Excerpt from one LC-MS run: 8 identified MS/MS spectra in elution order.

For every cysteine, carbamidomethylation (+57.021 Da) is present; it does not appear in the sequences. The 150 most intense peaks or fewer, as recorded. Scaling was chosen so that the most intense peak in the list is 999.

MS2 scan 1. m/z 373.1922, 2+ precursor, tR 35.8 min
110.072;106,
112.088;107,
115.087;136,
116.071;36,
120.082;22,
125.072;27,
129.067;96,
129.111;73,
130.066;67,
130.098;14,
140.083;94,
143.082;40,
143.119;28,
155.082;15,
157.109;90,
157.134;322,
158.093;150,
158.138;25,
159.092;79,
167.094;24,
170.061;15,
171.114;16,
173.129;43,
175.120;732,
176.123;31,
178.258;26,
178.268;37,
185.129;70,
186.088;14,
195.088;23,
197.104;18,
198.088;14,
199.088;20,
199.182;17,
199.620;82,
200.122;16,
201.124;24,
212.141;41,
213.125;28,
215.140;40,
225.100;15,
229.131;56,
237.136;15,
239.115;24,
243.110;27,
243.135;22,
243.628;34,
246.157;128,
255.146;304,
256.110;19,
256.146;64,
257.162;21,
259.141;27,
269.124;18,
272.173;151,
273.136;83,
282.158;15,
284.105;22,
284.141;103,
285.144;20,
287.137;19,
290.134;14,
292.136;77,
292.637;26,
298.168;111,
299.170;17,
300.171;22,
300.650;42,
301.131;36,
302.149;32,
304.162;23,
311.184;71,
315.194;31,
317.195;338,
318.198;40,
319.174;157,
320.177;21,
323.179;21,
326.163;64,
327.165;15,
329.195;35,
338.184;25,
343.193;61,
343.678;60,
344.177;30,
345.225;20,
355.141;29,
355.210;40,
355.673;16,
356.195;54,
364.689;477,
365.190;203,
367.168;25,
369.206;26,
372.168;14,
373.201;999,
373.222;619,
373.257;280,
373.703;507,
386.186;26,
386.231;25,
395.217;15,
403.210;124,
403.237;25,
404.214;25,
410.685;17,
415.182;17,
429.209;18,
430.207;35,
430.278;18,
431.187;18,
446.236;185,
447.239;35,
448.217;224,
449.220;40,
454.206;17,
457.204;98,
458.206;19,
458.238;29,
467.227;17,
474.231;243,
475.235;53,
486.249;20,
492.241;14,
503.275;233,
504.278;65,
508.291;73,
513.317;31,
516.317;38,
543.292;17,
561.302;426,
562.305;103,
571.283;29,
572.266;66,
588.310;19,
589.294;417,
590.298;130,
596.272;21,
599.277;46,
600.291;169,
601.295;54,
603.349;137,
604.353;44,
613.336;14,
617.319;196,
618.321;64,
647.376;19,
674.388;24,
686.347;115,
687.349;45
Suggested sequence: GANWAAR
Confidence: confident, 98%
Modified residues: none | Cleavages seen: 5 of 6 | Protein: Hypothetical conserved protein (RHE_CH02050, Q2K8K2) | Neutral mass: 744.370 Da
Ion assignments: y1 at 175.120 | y3 at 317.195 | y4 at 503.275 | y5 at 617.319 | y5-NH3 at 600.291 | y1-NH3 at 158.093 | y2 at 246.157 | imm. R-NH3 at 112.088 | b2 at 129.067 | y1-H2O at 157.109 | imm. W at 159.092 | y4 isotope at 504.278 | y5 isotope at 618.321 | y2-NH3 at 229.131 | y5-NH3 isotope at 601.295 | y5-NH3++ at 300.650 | y3 isotope at 318.198 | y4-NH3++ at 243.628 | y1 isotope at 176.123 | b3 at 243.110 | y3-NH3 at 300.171 | y4-NH3 at 486.249 | b3-H2O at 225.100 | int. ANW at 372.168

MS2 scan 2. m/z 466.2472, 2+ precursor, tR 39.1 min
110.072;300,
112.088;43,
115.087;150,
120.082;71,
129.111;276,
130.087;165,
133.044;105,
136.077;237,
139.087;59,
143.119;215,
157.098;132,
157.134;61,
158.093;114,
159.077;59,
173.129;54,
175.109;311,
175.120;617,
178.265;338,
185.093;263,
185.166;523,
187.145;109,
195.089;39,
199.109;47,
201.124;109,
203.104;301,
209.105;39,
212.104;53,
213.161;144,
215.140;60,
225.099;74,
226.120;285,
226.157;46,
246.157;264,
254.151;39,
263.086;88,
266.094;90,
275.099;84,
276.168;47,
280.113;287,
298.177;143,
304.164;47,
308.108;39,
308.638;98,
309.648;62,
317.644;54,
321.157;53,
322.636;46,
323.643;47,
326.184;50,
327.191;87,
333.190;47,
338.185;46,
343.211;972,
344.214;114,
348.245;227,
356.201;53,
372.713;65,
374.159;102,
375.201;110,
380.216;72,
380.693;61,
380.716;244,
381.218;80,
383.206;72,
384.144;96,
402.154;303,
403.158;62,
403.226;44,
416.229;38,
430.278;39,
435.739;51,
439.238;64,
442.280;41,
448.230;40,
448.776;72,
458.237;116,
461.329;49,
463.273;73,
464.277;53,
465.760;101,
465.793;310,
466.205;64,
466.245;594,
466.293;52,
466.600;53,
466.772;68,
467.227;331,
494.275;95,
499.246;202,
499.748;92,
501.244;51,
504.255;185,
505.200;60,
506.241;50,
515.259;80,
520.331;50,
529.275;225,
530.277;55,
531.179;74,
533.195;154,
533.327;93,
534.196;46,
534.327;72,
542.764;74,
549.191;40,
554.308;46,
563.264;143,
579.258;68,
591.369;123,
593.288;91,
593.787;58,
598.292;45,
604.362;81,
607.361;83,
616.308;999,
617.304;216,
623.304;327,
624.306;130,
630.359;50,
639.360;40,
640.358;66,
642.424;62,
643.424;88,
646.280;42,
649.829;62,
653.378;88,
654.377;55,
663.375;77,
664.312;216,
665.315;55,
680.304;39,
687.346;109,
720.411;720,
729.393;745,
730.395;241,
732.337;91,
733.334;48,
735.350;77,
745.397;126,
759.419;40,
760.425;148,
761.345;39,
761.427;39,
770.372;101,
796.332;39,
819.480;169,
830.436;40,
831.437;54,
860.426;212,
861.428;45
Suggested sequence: TTLSADPAR
Confidence: confident, 99%
Modified residues: none | Cleavages seen: 8 of 8 | Protein: Phosphoenolpyruvate carboxykinase (ATP) (pckA, Q2KE66) | Neutral mass: 930.480 Da
Ion assignments: y6 at 616.308 | y3 at 343.211 | y7 at 729.393 | y1 at 175.120 | prec++ at 466.245 | a2 at 175.109 | b2 at 203.104 | y2 at 246.157 | b2-H2O at 185.093 | y7 isotope at 730.395 | y5 at 529.275 | b3-H2O at 298.177 | y4 at 458.237 | y3 isotope at 344.214 | y1-NH3 at 158.093 | y5 isotope at 530.277 | y3-NH3 at 326.184 | y6-H2O at 598.292 | imm. R-NH3 at 112.088 | y8 at 830.436

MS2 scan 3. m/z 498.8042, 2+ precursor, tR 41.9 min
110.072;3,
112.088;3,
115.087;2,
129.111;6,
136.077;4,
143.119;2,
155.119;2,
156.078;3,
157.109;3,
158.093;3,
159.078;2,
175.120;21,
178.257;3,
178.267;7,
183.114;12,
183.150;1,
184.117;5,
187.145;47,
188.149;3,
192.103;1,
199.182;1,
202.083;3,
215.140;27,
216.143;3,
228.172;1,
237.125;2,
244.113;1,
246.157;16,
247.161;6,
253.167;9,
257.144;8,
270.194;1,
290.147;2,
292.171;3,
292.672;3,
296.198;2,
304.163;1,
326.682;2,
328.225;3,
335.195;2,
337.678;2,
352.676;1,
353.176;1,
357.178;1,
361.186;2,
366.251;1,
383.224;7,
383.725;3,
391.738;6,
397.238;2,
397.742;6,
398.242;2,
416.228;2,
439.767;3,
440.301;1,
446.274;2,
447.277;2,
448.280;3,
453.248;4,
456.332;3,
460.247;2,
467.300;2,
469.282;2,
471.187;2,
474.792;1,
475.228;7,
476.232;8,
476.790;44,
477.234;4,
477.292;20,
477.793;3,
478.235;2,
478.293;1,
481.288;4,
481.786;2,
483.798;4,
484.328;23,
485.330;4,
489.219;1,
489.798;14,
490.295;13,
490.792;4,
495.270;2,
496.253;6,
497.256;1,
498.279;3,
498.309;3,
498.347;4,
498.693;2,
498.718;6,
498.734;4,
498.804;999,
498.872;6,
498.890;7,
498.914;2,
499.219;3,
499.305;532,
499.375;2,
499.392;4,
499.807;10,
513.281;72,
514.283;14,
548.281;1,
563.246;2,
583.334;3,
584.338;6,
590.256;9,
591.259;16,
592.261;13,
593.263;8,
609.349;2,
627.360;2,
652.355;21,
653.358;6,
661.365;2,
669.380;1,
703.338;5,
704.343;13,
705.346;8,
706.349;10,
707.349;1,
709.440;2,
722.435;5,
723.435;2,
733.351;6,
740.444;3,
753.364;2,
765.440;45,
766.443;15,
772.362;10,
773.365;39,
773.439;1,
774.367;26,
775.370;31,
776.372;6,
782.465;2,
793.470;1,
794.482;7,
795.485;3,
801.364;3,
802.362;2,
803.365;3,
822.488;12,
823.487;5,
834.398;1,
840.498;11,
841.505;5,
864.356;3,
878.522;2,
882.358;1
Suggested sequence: TLIRPPSGR
Confidence: confident, 99%
Modified residues: none | Cleavages seen: 6 of 8 | Protein: ATP-binding protein (RHE_CH01181, Q2KB00) | Neutral mass: 995.594 Da
Ion assignments: prec++ at 498.804 | y5 at 513.281 | a2 at 187.145 | y7-NH3 at 765.440 | b2 at 215.140 | b4 at 484.328 | y6-NH3 at 652.355 | y1 at 175.120 | y7-NH3 isotope at 766.443 | prec-H2O++ at 489.798 | y5 isotope at 514.283 | b8 at 822.488 | y5++ at 257.144 | y7-NH3++ at 383.224 | y6-NH3 isotope at 653.358 | y5-NH3 at 496.253 | y7++ at 391.738 | b8 isotope at 823.487 | b4 isotope at 485.330 | y8-NH3++ at 439.767 | y1-NH3 at 158.093 | y7-NH3++ isotope at 383.725 | imm. R-NH3 at 112.088 | a2 isotope at 188.149 | y1-H2O at 157.109 | y8++ at 448.280 | a4 at 456.332 | b3 at 328.225 | b2 isotope at 216.143 | b4-NH3 at 467.300 | y4 at 416.228 | y5-H2O at 495.270 | y7 at 782.465 | y6++ at 335.195 | y8-NH3 at 878.522 | y6-NH3++ at 326.682 | int. IR at 270.194 | y5-NH3 isotope at 497.256 | y6 at 669.380

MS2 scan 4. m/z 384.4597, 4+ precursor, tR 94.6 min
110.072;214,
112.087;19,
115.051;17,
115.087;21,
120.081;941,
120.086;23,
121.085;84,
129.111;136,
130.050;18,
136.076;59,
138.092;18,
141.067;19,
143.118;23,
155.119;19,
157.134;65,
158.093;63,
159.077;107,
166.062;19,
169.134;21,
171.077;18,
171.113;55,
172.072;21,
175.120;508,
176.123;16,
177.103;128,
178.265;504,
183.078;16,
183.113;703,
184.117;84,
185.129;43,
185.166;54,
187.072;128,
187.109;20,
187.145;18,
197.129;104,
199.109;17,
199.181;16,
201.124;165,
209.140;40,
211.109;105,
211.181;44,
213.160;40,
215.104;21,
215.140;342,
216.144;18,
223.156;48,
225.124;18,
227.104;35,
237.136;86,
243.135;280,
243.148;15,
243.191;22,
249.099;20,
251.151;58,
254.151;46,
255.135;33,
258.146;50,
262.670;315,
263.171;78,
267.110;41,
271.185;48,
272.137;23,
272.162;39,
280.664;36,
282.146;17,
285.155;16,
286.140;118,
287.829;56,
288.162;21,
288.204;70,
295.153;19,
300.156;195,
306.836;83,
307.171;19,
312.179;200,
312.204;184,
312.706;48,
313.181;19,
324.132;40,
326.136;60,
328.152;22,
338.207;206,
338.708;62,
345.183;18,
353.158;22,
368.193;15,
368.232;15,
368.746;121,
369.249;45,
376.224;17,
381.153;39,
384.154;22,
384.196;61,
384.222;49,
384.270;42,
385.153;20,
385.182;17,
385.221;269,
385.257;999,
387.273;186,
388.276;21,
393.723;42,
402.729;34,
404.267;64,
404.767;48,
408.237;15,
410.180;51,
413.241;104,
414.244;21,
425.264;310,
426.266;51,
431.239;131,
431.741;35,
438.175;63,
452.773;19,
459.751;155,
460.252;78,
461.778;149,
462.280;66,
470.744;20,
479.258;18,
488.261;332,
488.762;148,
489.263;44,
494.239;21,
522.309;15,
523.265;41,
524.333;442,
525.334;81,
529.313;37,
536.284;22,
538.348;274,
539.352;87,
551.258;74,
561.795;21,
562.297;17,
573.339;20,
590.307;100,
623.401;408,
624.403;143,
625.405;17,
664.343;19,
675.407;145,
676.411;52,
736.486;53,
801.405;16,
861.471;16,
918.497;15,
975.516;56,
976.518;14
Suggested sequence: LEIGFGGGEHLIHR
Confidence: confident, 99%
Modified residues: none | Cleavages seen: 12 of 13 | Protein: tRNA (guanine-N(7)-)-methyltransferase (trmB, Q2KD95) | Neutral mass: 1533.810 Da
Ion assignments: imm. F at 120.081 | y1 at 175.120 | a2 at 215.140 | y9++ at 488.261 | y3 at 425.264 | b2 at 243.135 | y4 at 538.348 | imm. H at 110.072 | y5++ at 338.207 | y2 at 312.179 | int. EIG at 300.156 | y8++ at 459.751 | y9++ isotope at 488.762 | y5 at 675.407 | y7++ at 431.239 | int. GE at 187.072 | int. GE-CO at 159.077 | b4 at 413.241 | y11++ at 590.307 | y4 isotope at 539.352 | imm. F isotope at 121.085 | y8+++ at 306.836 | y8++ isotope at 460.252 | y1-NH3 at 158.093 | y5++ isotope at 338.708 | int. HL at 251.151 | y9 at 975.516 | y7+++ at 287.829 | int. IG at 171.113 | y5 isotope at 676.411 | y3 isotope at 426.266 | int. HL-CO at 223.156 | y9++ 2nd isotope at 489.263 | y6-H2O++ at 393.723 | int. EH at 267.110 | int. GEH at 324.132 | int. GGEH at 381.153 | y7++ isotope at 431.741 | y6++ at 402.729 | int. IG-CO at 143.118 | y10++ at 561.795 | b4 isotope at 414.244 | y7+++ isotope at 288.162 | int. GGG at 172.072 | int. EH-H2O at 249.099 | imm. R-NH3 at 112.087 | y2 isotope at 313.181 | y8+++ isotope at 307.171 | y2-NH3 at 295.153 | y9-H2O++ at 479.258 | b2-H2O at 225.124 | a2 isotope at 216.144 | int. GG at 115.051 | int. EIG-H2O at 282.146 | y10++ isotope at 562.297 | y7 at 861.471 | y1 isotope at 176.123 | y8 at 918.497 | y3-NH3 at 408.237 | y9 isotope at 976.518
Likely also present: EVDAIVHVLR/3 at m/z 384.23, with y2 at 288.204 | y3 at 387.273 | y4 at 524.333 | y5 at 623.401 | y6 at 736.486

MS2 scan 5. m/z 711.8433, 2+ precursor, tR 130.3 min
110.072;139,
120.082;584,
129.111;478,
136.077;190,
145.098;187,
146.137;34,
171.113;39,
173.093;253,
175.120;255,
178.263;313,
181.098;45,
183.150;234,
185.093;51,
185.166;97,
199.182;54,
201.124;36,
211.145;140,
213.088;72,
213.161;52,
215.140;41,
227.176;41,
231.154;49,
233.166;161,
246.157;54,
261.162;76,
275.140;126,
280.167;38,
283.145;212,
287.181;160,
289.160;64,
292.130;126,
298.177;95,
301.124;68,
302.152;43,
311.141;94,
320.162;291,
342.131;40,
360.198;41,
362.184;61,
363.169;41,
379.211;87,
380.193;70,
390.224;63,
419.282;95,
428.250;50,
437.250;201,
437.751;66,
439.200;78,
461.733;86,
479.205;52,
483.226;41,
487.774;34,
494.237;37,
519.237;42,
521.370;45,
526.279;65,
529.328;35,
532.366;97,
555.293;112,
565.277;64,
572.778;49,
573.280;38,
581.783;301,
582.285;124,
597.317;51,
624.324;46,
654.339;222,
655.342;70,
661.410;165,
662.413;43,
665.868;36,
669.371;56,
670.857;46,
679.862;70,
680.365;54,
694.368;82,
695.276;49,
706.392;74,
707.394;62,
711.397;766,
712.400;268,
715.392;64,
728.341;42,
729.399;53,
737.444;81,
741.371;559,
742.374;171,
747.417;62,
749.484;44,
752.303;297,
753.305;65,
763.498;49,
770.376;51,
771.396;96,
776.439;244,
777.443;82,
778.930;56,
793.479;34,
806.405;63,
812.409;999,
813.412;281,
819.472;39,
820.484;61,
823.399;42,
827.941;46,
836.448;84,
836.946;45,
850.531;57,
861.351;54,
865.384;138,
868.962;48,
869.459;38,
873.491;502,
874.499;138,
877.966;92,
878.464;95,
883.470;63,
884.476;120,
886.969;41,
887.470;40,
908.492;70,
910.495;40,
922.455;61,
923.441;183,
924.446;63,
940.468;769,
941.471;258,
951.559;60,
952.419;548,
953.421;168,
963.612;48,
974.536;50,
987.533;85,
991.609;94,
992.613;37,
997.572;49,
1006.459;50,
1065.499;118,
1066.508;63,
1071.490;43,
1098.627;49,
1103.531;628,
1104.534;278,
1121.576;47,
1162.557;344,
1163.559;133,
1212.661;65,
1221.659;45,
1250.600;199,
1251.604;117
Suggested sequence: TAFYQASGAFGFR
Confidence: confident, 99%
Modified residues: none | Cleavages seen: 10 of 12 | Protein: Beta-1,2-glucan production associated transmembrane protein (ndvB, Q2K345) | Neutral mass: 1421.672 Da
Ion assignments: y8 at 812.409 | y9 at 940.468 | y10 at 1103.531 | imm. F at 120.082 | y7 at 741.371 | b3 at 320.162 | y8 isotope at 813.412 | y10 isotope at 1104.534 | y9 isotope at 941.471 | y1 at 175.120 | b2 at 173.093 | y6 at 654.339 | y11 at 1250.600 | imm. Y at 136.077 | a2 at 145.098 | y9-NH3 at 923.441 | y7 isotope at 742.374 | y11 isotope at 1251.604 | y3 at 379.211 | y9-H2O++ at 461.733 | int. FYQ at 439.200 | y6 isotope at 655.342 | y4 at 526.279 | y9-NH3 isotope at 924.446 | y3-NH3 at 362.184 | y9-H2O at 922.455 | y5 at 597.317 | b3-H2O at 302.152 | b4 at 483.226 | int. YQA at 363.169

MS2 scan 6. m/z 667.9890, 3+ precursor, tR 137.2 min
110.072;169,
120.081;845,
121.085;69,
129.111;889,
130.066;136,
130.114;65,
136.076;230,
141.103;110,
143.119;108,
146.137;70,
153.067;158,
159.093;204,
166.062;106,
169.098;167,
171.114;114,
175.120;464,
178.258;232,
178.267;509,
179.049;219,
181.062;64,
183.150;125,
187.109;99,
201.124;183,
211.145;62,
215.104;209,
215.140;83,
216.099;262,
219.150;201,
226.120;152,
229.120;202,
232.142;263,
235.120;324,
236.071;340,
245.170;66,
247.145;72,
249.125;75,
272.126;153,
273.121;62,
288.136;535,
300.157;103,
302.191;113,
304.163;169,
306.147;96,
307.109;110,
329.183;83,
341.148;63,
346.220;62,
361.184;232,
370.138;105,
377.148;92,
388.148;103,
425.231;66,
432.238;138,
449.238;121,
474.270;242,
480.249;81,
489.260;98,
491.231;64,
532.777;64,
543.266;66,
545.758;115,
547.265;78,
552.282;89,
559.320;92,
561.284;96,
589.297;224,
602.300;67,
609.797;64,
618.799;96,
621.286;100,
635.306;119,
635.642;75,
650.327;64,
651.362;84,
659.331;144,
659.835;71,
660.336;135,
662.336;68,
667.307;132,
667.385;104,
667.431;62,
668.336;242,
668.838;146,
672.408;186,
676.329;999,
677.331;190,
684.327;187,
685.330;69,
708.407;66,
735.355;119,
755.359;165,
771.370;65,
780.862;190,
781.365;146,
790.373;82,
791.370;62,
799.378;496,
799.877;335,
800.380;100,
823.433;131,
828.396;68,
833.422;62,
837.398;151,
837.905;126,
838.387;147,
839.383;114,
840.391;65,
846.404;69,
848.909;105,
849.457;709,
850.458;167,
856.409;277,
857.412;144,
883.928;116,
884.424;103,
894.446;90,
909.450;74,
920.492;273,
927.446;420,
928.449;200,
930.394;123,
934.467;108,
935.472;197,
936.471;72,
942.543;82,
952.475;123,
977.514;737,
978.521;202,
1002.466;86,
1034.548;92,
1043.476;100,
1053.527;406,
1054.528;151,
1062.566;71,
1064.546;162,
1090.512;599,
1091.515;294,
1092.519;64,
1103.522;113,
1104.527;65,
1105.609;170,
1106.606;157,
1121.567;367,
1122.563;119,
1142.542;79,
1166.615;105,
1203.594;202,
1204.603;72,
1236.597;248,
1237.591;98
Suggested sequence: GTFVGSSYLYATAHDWAR
Confidence: confident, 99%
Modified residues: none | Cleavages seen: 10 of 17 | Protein: 6-aminohexanoate-dimer hydrolase protein (RHE_CH02865, Q2K6A3) | Neutral mass: 2000.945 Da
Ion assignments: imm. F at 120.081 | y9 at 1090.512 | b3-H2O at 288.136 | y1 at 175.120 | y8 at 927.446 | y9 isotope at 1091.515 | y7 at 856.409 | imm. Y at 136.076 | imm. W at 159.093 | y10 at 1203.594 | y8 isotope at 928.449 | y5 at 684.327 | imm. H at 110.072 | y6 at 755.359 | y7 isotope at 857.412 | y3 at 432.238 | y9++ at 545.758 | y15++ at 848.909 | b3 at 306.147 | b9-H2O at 894.446 | y14-H2O++ at 790.373 | y4 at 547.265 | y10 isotope at 1204.603 | y5 isotope at 685.330 | imm. F isotope at 121.085 | y10++ at 602.300 | y9 2nd isotope at 1092.519
Likely also present: GLEVTVIEMADR/2 at m/z 666.85, with b2 at 171.114 | b3 at 300.157 | y3 at 361.184 | y7 at 833.422 | y8 at 934.467

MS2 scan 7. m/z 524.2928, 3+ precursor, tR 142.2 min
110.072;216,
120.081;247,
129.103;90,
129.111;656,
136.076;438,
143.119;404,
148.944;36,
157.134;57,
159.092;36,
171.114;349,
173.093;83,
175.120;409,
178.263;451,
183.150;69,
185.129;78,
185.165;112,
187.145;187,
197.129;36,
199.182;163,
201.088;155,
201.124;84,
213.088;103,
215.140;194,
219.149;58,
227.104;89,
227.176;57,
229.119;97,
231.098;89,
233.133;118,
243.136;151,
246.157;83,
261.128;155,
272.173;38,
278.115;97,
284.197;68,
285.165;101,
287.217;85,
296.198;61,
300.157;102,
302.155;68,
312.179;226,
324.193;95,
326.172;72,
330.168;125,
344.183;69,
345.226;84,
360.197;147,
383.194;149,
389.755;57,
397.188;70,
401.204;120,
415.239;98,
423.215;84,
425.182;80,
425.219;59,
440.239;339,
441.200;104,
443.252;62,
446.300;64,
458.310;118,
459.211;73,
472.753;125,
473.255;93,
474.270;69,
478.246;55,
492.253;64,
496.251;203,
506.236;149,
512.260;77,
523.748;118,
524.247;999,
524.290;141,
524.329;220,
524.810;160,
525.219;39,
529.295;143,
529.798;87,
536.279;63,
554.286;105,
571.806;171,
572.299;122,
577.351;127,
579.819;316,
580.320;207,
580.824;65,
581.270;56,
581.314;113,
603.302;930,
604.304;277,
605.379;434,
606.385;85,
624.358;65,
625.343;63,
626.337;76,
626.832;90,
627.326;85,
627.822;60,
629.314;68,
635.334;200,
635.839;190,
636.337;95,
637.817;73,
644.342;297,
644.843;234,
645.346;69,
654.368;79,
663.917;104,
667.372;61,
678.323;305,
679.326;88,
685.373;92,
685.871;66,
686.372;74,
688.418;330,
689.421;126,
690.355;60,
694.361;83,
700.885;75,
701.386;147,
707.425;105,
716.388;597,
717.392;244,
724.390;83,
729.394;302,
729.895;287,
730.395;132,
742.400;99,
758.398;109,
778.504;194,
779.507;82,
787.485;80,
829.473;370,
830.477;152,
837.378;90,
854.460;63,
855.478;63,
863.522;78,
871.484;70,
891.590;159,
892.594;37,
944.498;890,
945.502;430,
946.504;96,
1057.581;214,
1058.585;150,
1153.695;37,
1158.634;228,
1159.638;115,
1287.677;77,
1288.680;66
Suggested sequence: LGIETIDLLYQHR
Confidence: confident, 99%
Modified residues: none | Cleavages seen: 12 of 12 | Protein: Probable oxidoreductase protein, aldo/keto reductase family (RHE_CH00266, Q2KDJ7) | Neutral mass: 1569.857 Da
Ion assignments: y4 at 603.302 | y7 at 944.498 | y5 at 716.388 | imm. Y at 136.076 | y7 isotope at 945.502 | y1 at 175.120 | a2 at 143.119 | y6 at 829.473 | b2 at 171.114 | y3 at 440.239 | y9++ at 579.819 | y12++ at 729.394 | y10++ at 644.342 | y12++ isotope at 729.895 | y4 isotope at 604.304 | y5 isotope at 717.392 | y10++ isotope at 644.843 | y9 at 1158.634 | y2 at 312.179 | imm. H at 110.072 | y8 at 1057.581 | y9++ isotope at 580.320 | y10-H2O++ at 635.334 | int. TI at 215.140 | y10-H2O++ isotope at 635.839 | int. TI-CO at 187.145 | int. LL-CO at 199.182 | y6 isotope at 830.477 | int. IE at 243.136 | y8 isotope at 1058.585 | y8++ at 529.295 | prec+++ at 524.290 | y12++ 2nd isotope at 730.395 | y7++ at 472.753 | int. TID at 330.168 | int. GIET at 401.204 | y9 isotope at 1159.638 | int. ET-H2O at 213.088 | int. GIE at 300.157 | b7 at 742.400 | y6++ at 415.239 | int. ID at 229.119 | y7 2nd isotope at 946.504 | y10-H2O++ 2nd isotope at 636.337 | y7++ isotope at 473.255 | int. ET at 231.098 | y8++ isotope at 529.798 | int. ID-CO at 201.124 | y3-NH3 at 423.215 | b7-H2O at 724.390 | y10 at 1287.677 | y11++ at 700.885 | int. ETID at 459.211 | int. IET-H2O at 326.172 | int. IET at 344.183 | y10++ 2nd isotope at 645.346 | b3 at 284.197 | y4++ at 302.155 | y10 isotope at 1288.680 | y9++ 2nd isotope at 580.824 | b8 at 855.478 | int. TIDL at 443.252 | int. LL at 227.176 | int. TI-H2O at 197.129

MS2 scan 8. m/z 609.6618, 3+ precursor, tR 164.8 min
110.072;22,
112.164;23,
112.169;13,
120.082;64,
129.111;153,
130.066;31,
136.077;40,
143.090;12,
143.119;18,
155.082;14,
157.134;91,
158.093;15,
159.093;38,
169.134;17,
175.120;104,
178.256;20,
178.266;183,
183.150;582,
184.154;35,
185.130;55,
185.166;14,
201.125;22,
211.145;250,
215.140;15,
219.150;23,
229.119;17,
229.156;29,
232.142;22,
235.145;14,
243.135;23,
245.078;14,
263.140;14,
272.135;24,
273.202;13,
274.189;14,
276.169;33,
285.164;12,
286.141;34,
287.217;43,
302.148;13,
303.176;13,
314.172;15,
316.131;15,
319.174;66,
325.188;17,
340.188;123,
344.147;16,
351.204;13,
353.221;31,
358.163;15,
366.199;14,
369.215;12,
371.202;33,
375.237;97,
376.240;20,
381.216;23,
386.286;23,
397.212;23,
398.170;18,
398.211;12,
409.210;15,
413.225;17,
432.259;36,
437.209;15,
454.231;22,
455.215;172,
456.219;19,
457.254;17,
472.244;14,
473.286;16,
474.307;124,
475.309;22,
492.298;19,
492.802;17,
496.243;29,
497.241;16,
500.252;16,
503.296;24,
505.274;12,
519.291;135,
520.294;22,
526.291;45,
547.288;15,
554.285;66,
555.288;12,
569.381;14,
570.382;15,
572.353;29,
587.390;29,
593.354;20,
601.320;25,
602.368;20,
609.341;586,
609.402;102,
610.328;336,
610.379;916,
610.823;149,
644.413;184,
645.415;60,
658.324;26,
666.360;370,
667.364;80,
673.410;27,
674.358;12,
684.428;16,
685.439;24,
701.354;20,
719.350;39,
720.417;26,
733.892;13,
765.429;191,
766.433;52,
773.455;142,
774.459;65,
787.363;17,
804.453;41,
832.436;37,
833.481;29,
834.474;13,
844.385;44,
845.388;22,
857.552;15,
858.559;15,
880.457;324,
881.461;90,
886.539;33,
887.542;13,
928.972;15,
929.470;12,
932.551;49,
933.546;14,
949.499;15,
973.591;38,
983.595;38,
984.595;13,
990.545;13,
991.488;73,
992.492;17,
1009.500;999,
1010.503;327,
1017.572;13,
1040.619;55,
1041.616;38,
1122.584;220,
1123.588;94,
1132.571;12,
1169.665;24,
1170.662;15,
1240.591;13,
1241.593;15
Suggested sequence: ALESAWEGPIEGLVVTR
Confidence: confident, 99%
Modified residues: none | Cleavages seen: 14 of 16 | Protein: Hydroxypyruvate reductase protein (ttuD, Q2K997) | Neutral mass: 1825.964 Da
Ion assignments: y6 at 644.413 | y7 at 773.455 | y4 at 474.307 | y1 at 175.120 | y3 at 375.237 | a2 at 157.134 | y7 isotope at 774.459 | y6 isotope at 645.415 | y10 at 1040.619 | b2 at 185.130 | b8 at 844.385 | y9 at 983.595 | imm. W at 159.093 | y10 isotope at 1041.616 | y8 at 886.539 | y2 at 276.169 | y5 at 587.390 | b6 at 658.324 | y11 at 1169.665 | b5-H2O at 454.231 | y4 isotope at 475.309 | b8 isotope at 845.388 | y3 isotope at 376.240 | y9++ at 492.298 | b7 at 787.363 | y9++ isotope at 492.802 | y1-NH3 at 158.093 | b12 isotope at 1241.593 | y11 isotope at 1170.662 | b3 at 314.172 | y5-H2O at 569.381 | b5 at 472.244 | y8 isotope at 887.542 | b12 at 1240.591 | y9 isotope at 984.595 | y14+++ at 505.274

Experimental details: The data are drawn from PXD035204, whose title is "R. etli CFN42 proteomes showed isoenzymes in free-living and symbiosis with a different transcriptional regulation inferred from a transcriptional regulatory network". The biological material was derived from Rhizobium etli CFN 42. Experimental condition: strain: CFN42; material: bacteroids from root nodules; setting: symbiosis with Phaseolus vulgaris; time: 18 days post-inoculation. The digest was prepared with trypsin. Spectra from LTQ, fragmentation method HCD.